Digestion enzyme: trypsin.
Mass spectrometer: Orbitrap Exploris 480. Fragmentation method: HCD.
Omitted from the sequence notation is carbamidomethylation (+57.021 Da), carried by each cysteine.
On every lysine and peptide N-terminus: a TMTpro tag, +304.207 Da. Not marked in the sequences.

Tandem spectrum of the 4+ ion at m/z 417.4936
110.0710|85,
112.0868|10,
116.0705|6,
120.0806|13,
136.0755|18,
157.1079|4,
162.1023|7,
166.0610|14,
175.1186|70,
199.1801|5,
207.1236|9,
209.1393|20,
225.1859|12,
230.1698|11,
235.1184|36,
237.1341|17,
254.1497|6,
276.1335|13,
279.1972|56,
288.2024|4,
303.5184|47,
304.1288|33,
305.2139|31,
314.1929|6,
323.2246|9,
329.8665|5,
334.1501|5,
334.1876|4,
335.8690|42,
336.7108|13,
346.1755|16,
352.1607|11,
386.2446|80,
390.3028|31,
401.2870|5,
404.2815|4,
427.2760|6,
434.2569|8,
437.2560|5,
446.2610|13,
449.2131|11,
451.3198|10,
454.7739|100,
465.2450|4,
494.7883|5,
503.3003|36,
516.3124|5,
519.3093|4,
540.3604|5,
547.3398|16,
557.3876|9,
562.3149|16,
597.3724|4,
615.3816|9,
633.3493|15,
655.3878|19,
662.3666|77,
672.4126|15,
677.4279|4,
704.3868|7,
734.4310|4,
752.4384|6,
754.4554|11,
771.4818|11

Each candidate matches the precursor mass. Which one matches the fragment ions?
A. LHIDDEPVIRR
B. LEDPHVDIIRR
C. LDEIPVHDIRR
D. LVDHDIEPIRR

It is B, LEDPHVDIIRR. b and y ions with a match: 1 for A, 13 for B, 4 for C and 1 for D.

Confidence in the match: near certain, 99%
Matched peaks: 454.7739: y7++; 110.0710: imm(H); 386.2446: y6++; 662.3666: b3; 175.1186: y1; 279.1972: y4++; 303.5184: y7+++; 335.8690: y8+++; 235.1184: internal-PH; 503.3003: y8++; 305.2139: tag ion; 390.3028: a1; 209.1393: internal-HV-CO; 655.3878: y5-NH3; 237.1341: internal-HV; 547.3398: b2; 672.4126: y5; 446.2610: y7-NH3++; 336.7108: y5++; 449.2131: internal-DPHV; 754.4554: y6-NH3; 352.1607: internal-HVD; 771.4818: y6; 112.0868: imm(R-NH3); 207.1236: internal-PH-CO; 557.3876: y4; 314.1929: y2-NH3; 427.2760: y3-NH3; 540.3604: y4-NH3; 494.7883: y8-NH3++; 465.2450: internal-HVDI; 334.1876: internal-PHV; 157.1079: y1-H2O